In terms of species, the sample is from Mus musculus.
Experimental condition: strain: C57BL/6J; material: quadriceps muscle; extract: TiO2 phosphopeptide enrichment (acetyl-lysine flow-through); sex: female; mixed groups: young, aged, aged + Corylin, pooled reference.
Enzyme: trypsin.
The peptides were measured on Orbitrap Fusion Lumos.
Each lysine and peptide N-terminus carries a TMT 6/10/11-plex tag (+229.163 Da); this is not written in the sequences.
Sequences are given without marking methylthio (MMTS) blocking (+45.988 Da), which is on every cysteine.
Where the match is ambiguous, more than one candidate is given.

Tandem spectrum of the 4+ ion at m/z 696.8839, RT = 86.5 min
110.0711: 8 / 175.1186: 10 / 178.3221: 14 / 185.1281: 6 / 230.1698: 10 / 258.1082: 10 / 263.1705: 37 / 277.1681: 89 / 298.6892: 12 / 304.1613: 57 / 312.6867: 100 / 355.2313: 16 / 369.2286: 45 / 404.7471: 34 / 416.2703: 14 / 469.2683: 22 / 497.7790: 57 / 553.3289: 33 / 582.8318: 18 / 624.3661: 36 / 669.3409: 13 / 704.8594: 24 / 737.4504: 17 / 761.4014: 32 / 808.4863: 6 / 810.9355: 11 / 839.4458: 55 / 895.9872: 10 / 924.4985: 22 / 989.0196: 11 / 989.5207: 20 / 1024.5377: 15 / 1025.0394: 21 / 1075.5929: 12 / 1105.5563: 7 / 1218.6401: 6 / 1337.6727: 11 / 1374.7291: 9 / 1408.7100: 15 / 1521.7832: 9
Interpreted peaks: b4^2 at 312.6867 | b3^2 at 277.1681 | b8^2 at 497.7790 | y2 at 304.1613 | y13^2 at 839.4458 | b5^2 at 369.2286 | b4 at 624.3661 | b6^2 at 404.7471 | b3 at 553.3289 | y11^2 at 761.4014 | y10^2 at 704.8594 | y15^2 at 924.4985 | b7^2 at 469.2683 | y17^2 13C at 1025.0394 | y16^2 13C at 989.5207 | b10^2 at 582.8318 | b5 at 737.4504 | y10 at 1408.7100 | y17^2 at 1024.5377 | b2 at 416.2703 | y9^2 at 669.3409 | y7 at 1075.5929 | y9 at 1337.6727 | y16^2 at 989.0196 | y12^2 at 810.9355 | y14^2 at 895.9872 | int. AEG at 258.1082 | whole tag at 230.1698 | y1 at 175.1186 | y11 at 1521.7832 | imm. H at 110.0711 | b6 at 808.4863 | int. AL at 185.1281
Sequence: VSHALAEGLGVIACIGEKLDER (very high)
Modifications: only the fixed ones
Chemical formula: C115[13C]8H208N30[15N]2O36S2
Precursor error: -0.5 ppm
Share of listed intensity explained: 89%
Bond coverage: 15 of 21
Protein match: Triosephosphate isomerase (Tpi1, P17751)
Residues: 114-135
Organism: Mus musculus
Precursor neutral mass: 2783.506 Da
Residues the ladder does not order: V1-S2, C14-I15, G16-D20